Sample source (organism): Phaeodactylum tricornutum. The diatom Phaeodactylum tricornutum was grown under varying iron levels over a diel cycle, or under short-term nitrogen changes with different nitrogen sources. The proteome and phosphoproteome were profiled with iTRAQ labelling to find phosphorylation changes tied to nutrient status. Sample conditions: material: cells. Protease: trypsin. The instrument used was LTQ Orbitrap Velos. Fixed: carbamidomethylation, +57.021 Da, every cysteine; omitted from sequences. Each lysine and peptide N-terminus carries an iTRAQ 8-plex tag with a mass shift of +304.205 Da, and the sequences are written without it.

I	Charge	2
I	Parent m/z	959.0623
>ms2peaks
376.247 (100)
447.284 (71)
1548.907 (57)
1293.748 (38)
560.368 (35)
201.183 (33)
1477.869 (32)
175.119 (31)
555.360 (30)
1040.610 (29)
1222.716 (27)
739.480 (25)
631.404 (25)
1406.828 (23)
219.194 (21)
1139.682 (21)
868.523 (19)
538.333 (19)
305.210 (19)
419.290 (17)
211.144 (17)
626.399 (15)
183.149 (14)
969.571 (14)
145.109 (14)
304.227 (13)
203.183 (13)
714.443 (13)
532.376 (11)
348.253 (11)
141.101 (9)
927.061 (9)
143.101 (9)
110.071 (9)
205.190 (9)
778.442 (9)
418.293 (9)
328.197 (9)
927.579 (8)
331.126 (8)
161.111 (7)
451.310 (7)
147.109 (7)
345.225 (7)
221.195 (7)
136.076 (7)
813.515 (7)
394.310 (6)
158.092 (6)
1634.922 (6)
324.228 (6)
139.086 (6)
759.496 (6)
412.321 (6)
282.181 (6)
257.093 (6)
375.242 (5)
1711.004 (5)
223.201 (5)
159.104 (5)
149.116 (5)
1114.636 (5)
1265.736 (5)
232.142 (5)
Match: AALAM[+15.9949]VATELAPILGR
Confidence in the match: almost certain
Modified residues: oxidation on M5 | Calculated monoisotopic mass: 1916.1072 Da | Precursor mass error: +1.5 ppm | Intensity explained: 70% | Bond coverage: 14 of 15 | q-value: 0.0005 | Species: Phaeodactylum tricornutum | Measured neutral mass: 1916.110 Da | Order taken from the database: P12-I13
Ion assignments:
ion	m/z
b1	376.25
b2	447.28
y13-CH4SO	1293.75
b3	560.37
y15-CH4SO	1477.87
y1	175.12
y5	555.36
y10	1040.61
y12-CH4SO	1222.72
y7	739.48
b4	631.40
y14-CH4SO	1406.83
y11	1139.68
y8	868.52
y5-NH3	538.33
intact tag	305.21
a2	419.29
int. PI	211.14
y6	626.40
int. PI-CO	183.15
y9	969.57
b5-CH4SO	714.44
a3	532.38
a1	348.25
precursor-CH4SO²⁺	927.06
b5	778.44
y3-NH3	328.20
y3	345.23
b6-CH4SO	813.52
y1-NH3	158.09
int. PIL	324.23
int. LAP	282.18
b9-CH4SO	1114.64
y2	232.14